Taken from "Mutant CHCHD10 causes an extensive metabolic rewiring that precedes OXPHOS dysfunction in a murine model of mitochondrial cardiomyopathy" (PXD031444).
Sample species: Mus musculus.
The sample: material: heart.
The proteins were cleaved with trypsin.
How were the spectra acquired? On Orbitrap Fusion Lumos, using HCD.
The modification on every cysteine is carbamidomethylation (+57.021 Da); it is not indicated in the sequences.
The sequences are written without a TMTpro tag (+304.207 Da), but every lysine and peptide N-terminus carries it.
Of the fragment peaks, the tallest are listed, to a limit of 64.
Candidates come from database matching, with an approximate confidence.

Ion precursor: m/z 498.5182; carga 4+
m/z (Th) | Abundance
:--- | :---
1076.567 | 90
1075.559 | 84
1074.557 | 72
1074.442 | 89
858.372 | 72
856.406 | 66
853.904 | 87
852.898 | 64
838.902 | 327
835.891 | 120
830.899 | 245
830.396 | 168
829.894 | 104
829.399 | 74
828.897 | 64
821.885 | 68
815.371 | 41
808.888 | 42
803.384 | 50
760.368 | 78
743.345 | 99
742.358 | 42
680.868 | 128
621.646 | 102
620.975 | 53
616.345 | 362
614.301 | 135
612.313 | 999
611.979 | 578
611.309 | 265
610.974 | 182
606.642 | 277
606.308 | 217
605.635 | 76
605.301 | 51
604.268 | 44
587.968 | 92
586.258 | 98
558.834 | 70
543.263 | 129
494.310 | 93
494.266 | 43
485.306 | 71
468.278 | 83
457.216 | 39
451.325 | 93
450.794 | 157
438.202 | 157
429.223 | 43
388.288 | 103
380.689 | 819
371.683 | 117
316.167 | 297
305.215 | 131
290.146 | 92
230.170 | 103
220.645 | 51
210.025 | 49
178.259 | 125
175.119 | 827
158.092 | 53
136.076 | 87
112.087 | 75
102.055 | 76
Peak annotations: 175.119 -> y1, 290.146 -> y2, 316.167 -> y5^2+, 760.368 -> y6, 380.689 -> y6^2+, 438.202 -> y7^2+, 468.278 -> b1, 450.794 -> b2^2+, 494.310 -> b3^2+, 558.834 -> b4^2+, 616.345 -> b5^2+, 680.868 -> b6^2+, 158.092 -> y1-NH3, 429.223 -> y3-NH3, 543.263 -> y4-NH3, 614.301 -> y5-NH3, 742.358 -> y6-H2O, 743.345 -> y6-NH3, 371.683 -> y6-H2O^2+, 858.372 -> y7-NH3, 1074.442 -> y9-NH3, 485.306 -> b3-H2O^2+, 457.216 -> int ANRD, 102.055 -> E immonium, 112.087 -> R-NH3 immonium, 136.076 -> Y immonium, 305.215 -> intact tag
Peptide: YKSEDEANRDR
How sure: confident
PTMs: only the fixed ones | Chemical formula: C71[13C]14H137N21[15N]4O29 | Mass error: +3.6 ppm | Precursor neutral mass: 1990.044 Da